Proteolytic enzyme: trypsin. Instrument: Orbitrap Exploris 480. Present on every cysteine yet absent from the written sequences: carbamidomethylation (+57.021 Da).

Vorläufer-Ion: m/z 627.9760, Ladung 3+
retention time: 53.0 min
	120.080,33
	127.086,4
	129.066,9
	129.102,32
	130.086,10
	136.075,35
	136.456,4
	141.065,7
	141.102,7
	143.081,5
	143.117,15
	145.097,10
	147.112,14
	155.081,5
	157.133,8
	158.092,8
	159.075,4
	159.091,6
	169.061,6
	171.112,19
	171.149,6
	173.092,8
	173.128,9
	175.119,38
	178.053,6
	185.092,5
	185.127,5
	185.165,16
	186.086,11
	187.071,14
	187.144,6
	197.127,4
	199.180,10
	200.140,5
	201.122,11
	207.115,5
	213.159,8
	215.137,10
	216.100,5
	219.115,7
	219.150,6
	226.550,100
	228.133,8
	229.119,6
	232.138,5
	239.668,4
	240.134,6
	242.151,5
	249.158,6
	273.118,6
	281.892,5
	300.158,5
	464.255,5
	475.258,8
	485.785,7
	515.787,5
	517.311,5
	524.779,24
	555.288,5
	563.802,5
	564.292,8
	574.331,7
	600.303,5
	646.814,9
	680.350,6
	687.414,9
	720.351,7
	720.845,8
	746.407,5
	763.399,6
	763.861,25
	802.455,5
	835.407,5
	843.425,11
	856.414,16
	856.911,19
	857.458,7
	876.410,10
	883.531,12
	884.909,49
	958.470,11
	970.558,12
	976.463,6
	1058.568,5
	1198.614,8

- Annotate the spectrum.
  m/z 884.909: y16^2+
m/z 175.119: y1
m/z 120.080: imm F
m/z 763.861: y13^2+
m/z 524.779: y9^2+
m/z 856.911: y15^2+ isotope
m/z 171.112: b2
m/z 856.414: y15^2+
m/z 143.117: a2
m/z 876.410: y16-17^2+
m/z 646.814: y11^2+
m/z 228.133: b3
m/z 158.092: y1-17
m/z 720.351: y12^2+
m/z 763.399: y7
m/z 273.118: internal GQS
m/z 200.140: a3
m/z 464.255: y4

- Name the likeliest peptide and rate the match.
  LGGQSFEDERGIEFAAR
Est. probability: 99%
Other candidates: -

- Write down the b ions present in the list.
  b2 and b3.